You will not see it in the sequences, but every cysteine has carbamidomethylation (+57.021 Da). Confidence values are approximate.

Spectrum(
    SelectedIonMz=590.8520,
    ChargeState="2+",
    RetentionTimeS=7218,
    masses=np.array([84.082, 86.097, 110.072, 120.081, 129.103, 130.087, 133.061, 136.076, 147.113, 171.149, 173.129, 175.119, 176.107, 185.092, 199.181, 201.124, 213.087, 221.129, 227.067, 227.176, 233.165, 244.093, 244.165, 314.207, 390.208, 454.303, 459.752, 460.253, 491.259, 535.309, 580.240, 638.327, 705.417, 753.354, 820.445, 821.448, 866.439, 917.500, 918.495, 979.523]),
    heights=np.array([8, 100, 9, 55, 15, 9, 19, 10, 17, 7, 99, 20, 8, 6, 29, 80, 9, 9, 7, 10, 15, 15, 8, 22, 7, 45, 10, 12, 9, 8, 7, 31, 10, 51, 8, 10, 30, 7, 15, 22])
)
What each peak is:
147.11	y1
454.30	y4
244.09	b2
129.10	y1-18
130.09	y1-17
227.07	b2-17
84.08	Imm-K-17
86.10	Imm-L/I
Candidates, best first:
#1 DQSGIILPPIK - 0.90
Elemental formula: C54H93N13O16; Monoisotopic mass: 1179.6863 Da; Matched intensity: 25%; Protein match: Putative neurobeachin homolog (sel-2, Q19317); Species: Caenorhabditis elegans; Neutral mass: 1179.689 Da

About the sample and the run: The study covers Caenorhabditis elegans and Homo sapiens. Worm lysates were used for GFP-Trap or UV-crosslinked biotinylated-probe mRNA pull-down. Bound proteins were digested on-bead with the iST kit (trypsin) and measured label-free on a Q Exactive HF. Proteins were digested with trypsin. MS/MS on Q Exactive HF, fragmentation by HCD.